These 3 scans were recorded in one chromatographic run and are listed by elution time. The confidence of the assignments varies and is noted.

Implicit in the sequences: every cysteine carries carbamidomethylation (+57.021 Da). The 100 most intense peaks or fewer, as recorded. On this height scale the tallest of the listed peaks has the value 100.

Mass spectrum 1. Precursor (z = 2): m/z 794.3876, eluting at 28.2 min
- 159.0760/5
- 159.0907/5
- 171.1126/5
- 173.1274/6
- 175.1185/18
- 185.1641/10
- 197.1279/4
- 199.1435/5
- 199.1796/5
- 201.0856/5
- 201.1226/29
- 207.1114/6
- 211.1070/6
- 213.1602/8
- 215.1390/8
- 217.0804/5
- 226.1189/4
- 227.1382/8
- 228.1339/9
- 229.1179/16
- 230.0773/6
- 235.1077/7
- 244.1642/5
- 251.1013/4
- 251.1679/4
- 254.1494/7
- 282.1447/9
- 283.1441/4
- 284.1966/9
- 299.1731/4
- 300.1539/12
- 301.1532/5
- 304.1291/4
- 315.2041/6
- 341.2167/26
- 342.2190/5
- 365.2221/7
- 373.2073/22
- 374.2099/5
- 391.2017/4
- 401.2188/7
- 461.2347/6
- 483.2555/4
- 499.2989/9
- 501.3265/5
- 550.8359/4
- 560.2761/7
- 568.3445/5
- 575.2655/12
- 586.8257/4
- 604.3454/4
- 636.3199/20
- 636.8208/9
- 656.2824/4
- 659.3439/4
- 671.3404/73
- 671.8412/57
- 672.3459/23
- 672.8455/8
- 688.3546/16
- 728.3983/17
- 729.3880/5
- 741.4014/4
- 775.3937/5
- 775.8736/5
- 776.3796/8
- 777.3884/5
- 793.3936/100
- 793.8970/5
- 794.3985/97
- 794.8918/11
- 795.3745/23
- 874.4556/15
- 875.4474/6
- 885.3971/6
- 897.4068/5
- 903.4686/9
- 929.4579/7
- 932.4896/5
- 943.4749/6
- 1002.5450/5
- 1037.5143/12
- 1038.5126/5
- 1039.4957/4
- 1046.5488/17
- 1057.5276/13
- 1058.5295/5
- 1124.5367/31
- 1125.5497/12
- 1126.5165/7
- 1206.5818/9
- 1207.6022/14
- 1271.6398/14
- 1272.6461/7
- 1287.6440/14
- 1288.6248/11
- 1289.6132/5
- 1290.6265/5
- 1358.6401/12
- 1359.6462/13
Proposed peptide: EVAYSYSVLSDPEK picked at isotope +1 (almost certain, 99%)
Modified residues: none
Formula: C71H107N15O26
Explained intensity: 20%
Precursor neutral mass: 1586.761 Da (M+1 peak)
Peaks accounted for:
- y10, 1124.5367
- a2, 201.1226
- y3, 373.2073
- b2, 229.1179
- y6, 688.3546
- y8, 874.4556
- y12 iso1, 1359.6462
- y10 iso1, 1125.5497
- b3, 300.1539
- y9, 1037.5143
- y12, 1358.6401
- y5, 575.2655
- b3-H2O, 282.1447
- b2-H2O, 211.1070
- y9 iso1, 1038.5126
- y3 iso1, 374.2099

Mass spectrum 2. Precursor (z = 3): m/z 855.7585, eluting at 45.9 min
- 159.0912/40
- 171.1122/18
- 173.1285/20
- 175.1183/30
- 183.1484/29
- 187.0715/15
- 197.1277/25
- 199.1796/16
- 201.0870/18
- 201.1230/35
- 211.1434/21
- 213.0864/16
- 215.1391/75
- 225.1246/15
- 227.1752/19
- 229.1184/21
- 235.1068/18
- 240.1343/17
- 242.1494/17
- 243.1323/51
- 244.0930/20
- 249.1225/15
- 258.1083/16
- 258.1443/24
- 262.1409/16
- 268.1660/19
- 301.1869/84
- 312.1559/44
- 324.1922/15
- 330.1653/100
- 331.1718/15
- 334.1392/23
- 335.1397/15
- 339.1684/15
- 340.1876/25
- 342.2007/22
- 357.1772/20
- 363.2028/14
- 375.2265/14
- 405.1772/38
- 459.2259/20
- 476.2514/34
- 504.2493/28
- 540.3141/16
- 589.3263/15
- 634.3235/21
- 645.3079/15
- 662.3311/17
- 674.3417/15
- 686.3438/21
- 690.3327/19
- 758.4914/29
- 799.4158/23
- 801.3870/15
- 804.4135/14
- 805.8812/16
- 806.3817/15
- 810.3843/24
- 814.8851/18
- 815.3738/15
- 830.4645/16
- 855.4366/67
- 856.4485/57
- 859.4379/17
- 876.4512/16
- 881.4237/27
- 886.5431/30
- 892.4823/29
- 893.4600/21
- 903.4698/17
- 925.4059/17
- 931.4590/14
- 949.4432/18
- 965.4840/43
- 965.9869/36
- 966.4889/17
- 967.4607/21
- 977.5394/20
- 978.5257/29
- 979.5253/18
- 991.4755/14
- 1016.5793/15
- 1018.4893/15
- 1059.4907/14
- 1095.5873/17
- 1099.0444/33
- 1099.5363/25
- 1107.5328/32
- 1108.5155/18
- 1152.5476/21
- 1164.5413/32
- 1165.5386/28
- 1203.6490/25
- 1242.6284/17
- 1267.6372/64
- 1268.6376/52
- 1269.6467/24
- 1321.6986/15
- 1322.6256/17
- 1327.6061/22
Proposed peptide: SLGEEIGIPIEVYGPEATMTGICK picked at isotope +1 (more likely than not, 75%)
Precursor neutral mass: 2564.254 Da (M+1 peak)
Peaks accounted for:
- b2, 201.1230
- y11, 1164.5413
- y10, 1107.5328
- y11 iso1, 1165.5386
- y8, 881.4237
- y7, 810.3843
- b3, 258.1443
- b8, 799.4158
- y12, 1327.6061
- b7, 686.3438
- a2, 173.1285
- b3-H2O, 240.1343
- y17-NH3++, 931.4590

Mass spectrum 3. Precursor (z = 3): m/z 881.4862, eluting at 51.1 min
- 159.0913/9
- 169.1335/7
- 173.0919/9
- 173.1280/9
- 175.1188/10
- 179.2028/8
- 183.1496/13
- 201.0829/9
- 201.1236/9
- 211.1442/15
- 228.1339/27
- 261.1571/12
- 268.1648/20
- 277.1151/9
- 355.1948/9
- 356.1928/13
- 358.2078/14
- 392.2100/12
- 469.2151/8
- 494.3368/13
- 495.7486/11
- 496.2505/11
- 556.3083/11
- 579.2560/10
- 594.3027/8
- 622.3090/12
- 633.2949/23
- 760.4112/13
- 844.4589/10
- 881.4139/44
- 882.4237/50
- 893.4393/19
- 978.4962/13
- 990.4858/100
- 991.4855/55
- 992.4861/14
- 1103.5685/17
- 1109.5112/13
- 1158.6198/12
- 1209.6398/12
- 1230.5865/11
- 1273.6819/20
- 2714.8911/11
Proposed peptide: VQQLSLLGN[Deamidated]GFPLGIIPSYSPTPNK picked at isotope +1 (about even, 50%); else VQQLSLLGNGFPLGIIPSYSPTPNK picked at isotope +2 (about even, 40%)
Deamidation and a 13C precursor both add about 1 Da.
Precursor neutral mass: 2641.437 Da (M+1 peak)
Peaks accounted for under the best match:
- y9, 990.4858
- y9 iso1, 991.4855
- b2, 228.1339
- y12, 1273.6819
- internal PLG, 268.1648
- y8, 893.4393
- y10, 1103.5685
- internal PL, 211.1442
- y9 iso2, 992.4861
- y3, 358.2078
- internal PL-CO, 183.1496
- internal PLGII, 494.3368
- b3, 356.1928
- y19-NH3++, 978.4962
- y2, 261.1571
- b11, 1158.6198
- y9++, 495.7486
- y9++ iso1, 496.2505
- b5, 556.3083
- y16++, 844.4589
- internal LS-CO, 173.1280
- internal LS, 201.1236

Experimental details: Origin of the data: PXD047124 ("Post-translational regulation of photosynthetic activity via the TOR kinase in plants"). The specimen is from Nicotiana benthamiana. Experimental condition: material: leaf; treatment: biotin labelling; time: 2 h; extract: streptavidin enrichment of biotinylated proteins. Peptides were produced with trypsin as the protease. The instrument in this experiment was Q Exactive; ions were fragmented by HCD.